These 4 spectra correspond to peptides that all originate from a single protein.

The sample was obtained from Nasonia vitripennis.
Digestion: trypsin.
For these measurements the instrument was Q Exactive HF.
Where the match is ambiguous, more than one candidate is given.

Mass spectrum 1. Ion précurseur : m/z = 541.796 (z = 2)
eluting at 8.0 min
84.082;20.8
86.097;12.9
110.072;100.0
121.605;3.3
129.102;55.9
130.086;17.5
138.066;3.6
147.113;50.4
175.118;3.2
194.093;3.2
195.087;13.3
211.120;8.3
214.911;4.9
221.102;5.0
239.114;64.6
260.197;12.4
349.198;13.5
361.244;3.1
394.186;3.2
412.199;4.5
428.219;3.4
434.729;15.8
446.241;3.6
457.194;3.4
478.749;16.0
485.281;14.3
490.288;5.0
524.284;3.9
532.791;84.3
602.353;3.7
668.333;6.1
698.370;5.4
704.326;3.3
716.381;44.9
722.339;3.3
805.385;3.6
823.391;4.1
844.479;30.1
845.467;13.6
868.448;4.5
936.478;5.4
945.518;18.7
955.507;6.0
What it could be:
1. HTKPEETLK (high)
What each peak is: 147.113 -> y_1 | 260.197 -> y_2 | 361.244 -> y_3 | 490.288 -> y_4 | 716.381 -> y_6 | 844.479 -> y_7 | 945.518 -> y_8 | 239.114 -> b_2 | 722.339 -> b_6 | 823.391 -> b_7 | 412.199 -> b_7 2+ | 936.478 -> b_8 | 129.102 -> y_1-H2O | 130.086 -> y_1-NH3 | 698.370 -> y_6-H2O | 221.102 -> b_2-H2O | 349.198 -> b_3-H2O | 704.326 -> b_6-H2O | 805.385 -> b_7-H2O | 211.120 -> a_2 | 532.791 -> precursor-H2O 2+ | 457.194 -> int PEET | 84.082 -> Imm-K-NH3 | 86.097 -> Imm-L/I | 110.072 -> Imm-H

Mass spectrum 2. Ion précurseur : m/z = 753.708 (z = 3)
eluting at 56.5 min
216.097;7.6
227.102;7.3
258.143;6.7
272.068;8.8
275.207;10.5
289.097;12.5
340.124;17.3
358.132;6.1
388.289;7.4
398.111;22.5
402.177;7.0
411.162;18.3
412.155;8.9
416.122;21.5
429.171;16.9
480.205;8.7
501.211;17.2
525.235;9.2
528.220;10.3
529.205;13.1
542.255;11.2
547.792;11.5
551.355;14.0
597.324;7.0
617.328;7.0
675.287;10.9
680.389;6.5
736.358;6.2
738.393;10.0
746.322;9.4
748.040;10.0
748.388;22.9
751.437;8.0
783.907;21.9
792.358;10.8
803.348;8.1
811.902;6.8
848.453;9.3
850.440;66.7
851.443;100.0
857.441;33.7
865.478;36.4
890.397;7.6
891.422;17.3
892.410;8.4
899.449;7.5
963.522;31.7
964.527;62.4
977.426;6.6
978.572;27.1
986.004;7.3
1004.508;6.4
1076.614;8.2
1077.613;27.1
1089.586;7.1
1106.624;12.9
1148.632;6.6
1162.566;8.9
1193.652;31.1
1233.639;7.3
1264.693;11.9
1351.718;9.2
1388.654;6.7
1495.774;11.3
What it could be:
1. QC(cam)SGIFAGSSASQLNAEYLKK (high)
What each peak is: 275.207 -> y_2 | 388.289 -> y_3 | 551.355 -> y_4 | 680.389 -> y_5 | 751.437 -> y_6 | 865.478 -> y_7 | 978.572 -> y_8 | 1106.624 -> y_9 | 1193.652 -> y_10 | 597.324 -> y_10 2+ | 1264.693 -> y_11 | 1351.718 -> y_12 | 1495.774 -> y_14 | 748.388 -> y_14 2+ | 783.907 -> y_15 2+ | 857.441 -> y_16 2+ | 986.004 -> y_19 2+ | 289.097 -> b_2 | 848.453 -> y_7-NH3 | 1089.586 -> y_9-NH3 | 272.068 -> b_2-NH3 | 416.122 -> b_4-NH3 | 528.220 -> b_5-H2O | 529.205 -> b_5-NH3 | 675.287 -> b_6-H2O | 746.322 -> b_7-H2O | 803.348 -> b_8-H2O | 890.397 -> b_9-H2O | 977.426 -> b_10-H2O | 748.040 -> precursor-NH3 3+ | 216.097 -> int SQ | 258.143 -> int SGI

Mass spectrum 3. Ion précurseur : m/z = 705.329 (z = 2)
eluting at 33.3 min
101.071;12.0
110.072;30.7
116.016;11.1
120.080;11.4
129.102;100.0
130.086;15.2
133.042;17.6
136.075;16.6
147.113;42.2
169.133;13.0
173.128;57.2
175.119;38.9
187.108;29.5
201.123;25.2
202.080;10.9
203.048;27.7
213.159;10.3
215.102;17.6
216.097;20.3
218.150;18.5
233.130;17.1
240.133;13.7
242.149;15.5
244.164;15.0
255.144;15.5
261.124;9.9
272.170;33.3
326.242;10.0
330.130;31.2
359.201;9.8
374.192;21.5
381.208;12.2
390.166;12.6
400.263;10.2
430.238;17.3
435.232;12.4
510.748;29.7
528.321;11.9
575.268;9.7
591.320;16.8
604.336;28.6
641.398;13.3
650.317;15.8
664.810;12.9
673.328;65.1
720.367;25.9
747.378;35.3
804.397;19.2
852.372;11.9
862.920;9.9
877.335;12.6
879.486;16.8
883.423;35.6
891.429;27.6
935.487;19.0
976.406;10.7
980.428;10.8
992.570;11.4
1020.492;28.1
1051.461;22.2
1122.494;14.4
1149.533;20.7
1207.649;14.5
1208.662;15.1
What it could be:
1. M(ox)LEHYEGVYPR (high)
What each peak is: 175.119 -> y_1 | 272.170 -> y_2 | 435.232 -> y_3 | 591.320 -> y_5 | 720.367 -> y_6 | 883.423 -> y_7 | 1020.492 -> y_8 | 510.748 -> y_8 2+ | 1149.533 -> y_9 | 575.268 -> y_9 2+ | 261.124 -> b_2 | 390.166 -> b_3 | 255.144 -> y_2-NH3 | 233.130 -> a_2 | 673.328 -> precursor-CH4SO 2+ | 110.072 -> Imm-H | 136.075 -> Imm-Y

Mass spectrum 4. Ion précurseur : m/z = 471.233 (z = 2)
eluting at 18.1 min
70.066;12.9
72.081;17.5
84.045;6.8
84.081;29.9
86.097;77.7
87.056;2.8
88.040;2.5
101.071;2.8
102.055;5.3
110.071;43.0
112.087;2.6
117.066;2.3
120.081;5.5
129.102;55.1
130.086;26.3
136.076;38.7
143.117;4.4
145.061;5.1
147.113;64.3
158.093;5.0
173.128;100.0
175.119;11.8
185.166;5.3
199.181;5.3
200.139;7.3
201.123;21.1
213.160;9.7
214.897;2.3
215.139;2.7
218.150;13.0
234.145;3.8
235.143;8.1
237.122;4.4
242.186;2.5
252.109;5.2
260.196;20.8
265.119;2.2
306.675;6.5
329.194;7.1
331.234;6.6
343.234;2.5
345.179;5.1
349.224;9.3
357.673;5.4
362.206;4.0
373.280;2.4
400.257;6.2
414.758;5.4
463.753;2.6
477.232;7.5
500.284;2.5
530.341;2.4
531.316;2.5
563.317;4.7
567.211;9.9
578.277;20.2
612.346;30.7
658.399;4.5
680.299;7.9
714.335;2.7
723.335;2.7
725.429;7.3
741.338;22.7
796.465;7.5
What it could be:
1. SLYTDQSK (high)
What each peak is: 147.113 -> y_1 | 234.145 -> y_2 | 362.206 -> y_3 | 477.232 -> y_4 | 578.277 -> y_5 | 741.338 -> y_6 | 201.123 -> b_2 | 129.102 -> y_1-H2O | 130.086 -> y_1-NH3 | 345.179 -> y_3-NH3 | 723.335 -> y_6-H2O | 173.128 -> a_2 | 237.122 -> int YT-CO | 265.119 -> int YT | 84.045 -> Imm-Q-NH3 | 84.081 -> Imm-K-NH3 | 86.097 -> Imm-L/I | 88.040 -> Imm-D | 101.071 -> Imm-Q | 136.076 -> Imm-Y
Likely co-fragmented peptide: LIRNDIAK/2 at m/z 471.79, with 218.150 -> y_2 | 331.234 -> y_3 | 612.346 -> b_5 | 725.429 -> b_6 | 796.465 -> b_7

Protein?
N-alpha-acetyltransferase 15, NatA auxiliary subunit (A0A7M7Q6R8).

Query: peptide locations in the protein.
HTKPEETLK (268-276), MLEHYEGVYPR (277-287), SLYTDQSK (329-336), QCSGIFAGSSASQLNAEYLKK (734-754).

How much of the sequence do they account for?
6% coverage, from 49 of 867 residues.